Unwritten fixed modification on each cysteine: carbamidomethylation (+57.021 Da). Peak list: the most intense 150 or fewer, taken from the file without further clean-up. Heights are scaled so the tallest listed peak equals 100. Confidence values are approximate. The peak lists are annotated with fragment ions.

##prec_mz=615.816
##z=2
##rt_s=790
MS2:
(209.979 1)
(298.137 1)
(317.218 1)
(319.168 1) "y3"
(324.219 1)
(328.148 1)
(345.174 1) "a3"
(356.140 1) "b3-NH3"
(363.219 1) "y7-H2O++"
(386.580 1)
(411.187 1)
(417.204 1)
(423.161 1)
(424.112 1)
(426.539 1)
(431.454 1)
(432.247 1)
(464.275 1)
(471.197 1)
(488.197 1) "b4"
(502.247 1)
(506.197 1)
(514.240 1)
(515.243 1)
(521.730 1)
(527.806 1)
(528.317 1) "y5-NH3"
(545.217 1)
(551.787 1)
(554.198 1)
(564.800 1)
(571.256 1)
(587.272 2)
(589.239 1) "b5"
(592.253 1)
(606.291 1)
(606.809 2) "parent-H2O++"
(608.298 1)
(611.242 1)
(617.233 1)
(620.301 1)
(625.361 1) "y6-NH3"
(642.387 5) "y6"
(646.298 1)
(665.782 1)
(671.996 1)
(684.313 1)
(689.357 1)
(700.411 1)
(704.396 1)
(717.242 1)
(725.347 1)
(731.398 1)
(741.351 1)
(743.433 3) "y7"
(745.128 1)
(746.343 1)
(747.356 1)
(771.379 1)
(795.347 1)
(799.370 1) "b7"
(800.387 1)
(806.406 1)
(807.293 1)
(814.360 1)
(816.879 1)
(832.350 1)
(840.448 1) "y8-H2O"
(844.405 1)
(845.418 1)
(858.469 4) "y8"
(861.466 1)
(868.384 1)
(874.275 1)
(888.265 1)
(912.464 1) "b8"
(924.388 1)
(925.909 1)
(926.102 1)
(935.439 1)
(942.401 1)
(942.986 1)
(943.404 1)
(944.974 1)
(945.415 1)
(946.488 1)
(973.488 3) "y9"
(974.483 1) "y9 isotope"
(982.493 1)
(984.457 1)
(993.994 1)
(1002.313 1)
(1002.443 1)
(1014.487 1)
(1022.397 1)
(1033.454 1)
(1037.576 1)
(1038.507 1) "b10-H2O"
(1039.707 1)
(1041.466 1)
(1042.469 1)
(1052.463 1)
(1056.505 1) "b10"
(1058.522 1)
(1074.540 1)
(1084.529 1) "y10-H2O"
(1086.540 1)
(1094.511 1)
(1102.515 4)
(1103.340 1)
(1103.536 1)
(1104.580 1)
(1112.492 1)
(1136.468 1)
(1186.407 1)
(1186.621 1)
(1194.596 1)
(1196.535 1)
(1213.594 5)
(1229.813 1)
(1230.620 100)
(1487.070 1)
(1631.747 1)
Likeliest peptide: KEDDTPILGSR - probable
Mods: none
Theoretical neutral mass: 1229.6252 Da
Bond coverage: 7 of 10
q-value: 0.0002
From protein: Clathrin heavy chain (PDIGIT_LOCUS14676, A0A9W4XRF2)
Measured neutral mass: 1229.617 Da
Residues the ladder does not order: K1-E2, P6-I7, G9-S10

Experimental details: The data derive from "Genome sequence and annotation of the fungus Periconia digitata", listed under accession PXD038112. Species sampled: Periconia digitata. The sample: strain: Y3 (CNCM I-4278); material: mycelium. Protein cleavage by trypsin. Measurements were performed with timsTOF Pro as the instrument.